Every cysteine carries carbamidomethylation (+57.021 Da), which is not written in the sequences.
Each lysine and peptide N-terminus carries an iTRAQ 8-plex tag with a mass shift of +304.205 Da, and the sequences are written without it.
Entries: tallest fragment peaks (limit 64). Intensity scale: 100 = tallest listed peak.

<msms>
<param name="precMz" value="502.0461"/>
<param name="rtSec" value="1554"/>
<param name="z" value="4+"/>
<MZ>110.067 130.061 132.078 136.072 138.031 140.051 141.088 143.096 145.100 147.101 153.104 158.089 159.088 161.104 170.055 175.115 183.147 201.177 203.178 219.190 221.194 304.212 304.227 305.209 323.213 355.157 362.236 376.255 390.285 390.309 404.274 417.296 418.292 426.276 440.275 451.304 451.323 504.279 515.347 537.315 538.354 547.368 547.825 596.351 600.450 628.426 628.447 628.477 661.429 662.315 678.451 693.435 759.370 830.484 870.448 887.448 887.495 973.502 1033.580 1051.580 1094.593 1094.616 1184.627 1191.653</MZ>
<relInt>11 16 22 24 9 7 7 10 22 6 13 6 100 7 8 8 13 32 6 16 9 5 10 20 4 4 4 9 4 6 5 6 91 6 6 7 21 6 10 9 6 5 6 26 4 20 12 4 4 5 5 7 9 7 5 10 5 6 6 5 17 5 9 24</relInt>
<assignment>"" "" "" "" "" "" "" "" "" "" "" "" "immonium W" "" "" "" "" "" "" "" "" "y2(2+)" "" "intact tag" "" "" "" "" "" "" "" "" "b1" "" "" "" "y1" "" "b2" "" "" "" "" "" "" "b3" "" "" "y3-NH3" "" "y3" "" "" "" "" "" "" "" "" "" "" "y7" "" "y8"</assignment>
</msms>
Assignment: LPLWPSAEEARK - confident
Elemental formula: C78[13C]14H149N23[15N]2O24
Calculated mass: 2004.1618 Da
Bonds covered: 8 of 11
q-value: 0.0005
Residues whose order the peaks leave open: S6-E9

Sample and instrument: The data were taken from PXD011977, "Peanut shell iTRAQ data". Species: Arachis hypogaea. Sample details: run type: fraction series; material: shell; extract: high-pH reversed-phase peptide fraction; itraq channels: mixed treatment conditions. The sample was digested using trypsin. Acquisition was done on TripleTOF 5600.